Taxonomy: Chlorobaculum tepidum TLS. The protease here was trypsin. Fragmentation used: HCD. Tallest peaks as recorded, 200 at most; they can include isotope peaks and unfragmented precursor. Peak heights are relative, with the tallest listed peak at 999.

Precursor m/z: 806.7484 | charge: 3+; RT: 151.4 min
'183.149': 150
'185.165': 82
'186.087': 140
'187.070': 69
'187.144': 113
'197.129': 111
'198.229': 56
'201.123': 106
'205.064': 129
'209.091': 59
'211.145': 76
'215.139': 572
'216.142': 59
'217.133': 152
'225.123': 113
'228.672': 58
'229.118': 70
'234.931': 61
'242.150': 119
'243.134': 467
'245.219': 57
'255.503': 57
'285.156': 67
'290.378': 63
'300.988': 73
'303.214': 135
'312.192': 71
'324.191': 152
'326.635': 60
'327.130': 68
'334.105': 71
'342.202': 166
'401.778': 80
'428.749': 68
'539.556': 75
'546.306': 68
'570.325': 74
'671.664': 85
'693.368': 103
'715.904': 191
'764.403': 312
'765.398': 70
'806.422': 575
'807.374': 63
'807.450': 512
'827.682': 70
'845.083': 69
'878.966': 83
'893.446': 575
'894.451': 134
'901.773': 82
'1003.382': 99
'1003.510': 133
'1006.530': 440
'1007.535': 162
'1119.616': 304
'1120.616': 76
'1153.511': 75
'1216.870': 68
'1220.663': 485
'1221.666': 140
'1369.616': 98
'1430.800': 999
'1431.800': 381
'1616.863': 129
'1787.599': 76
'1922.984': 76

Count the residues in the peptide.
The peptide is 22 residues long.

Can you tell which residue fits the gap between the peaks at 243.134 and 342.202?
With a residue mass of 99.068, valine (V) matches the gap of 99.068.

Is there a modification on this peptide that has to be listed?
Yes, it carries oxidation on M8.

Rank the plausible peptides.
* ELVANAGM(ox)GEPITLIEAFNEKR [0.99]

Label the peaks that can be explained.
y2: 303.214
y5: 693.368
y6: 764.403
y7: 893.446
y8: 1006.530
y9: 1119.616
y10: 1220.663
y12: 1430.800
y12++: 715.904
y14: 1616.863
y18++: 1003.510
b2: 243.134
b3: 342.202
b2-H2O: 225.123
b3-H2O: 324.191
b19-CH4SO: 1922.984
a2: 215.139
int PI-CO: 183.149
int AN: 186.087
int GE: 187.070
int GM(ox): 205.064
int PI: 211.145
int VAN: 285.156
int PIT: 312.192
int M(ox)GE: 334.105
a2 isotope: 216.142
y7 isotope: 894.451
y8 isotope: 1007.535
y9 isotope: 1120.616
y10 isotope: 1221.666
y12 isotope: 1431.800

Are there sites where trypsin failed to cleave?
1 missed, following K21.

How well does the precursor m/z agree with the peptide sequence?
Using the theoretical m/z of 806.7493, one obtains an error of -1.1 ppm.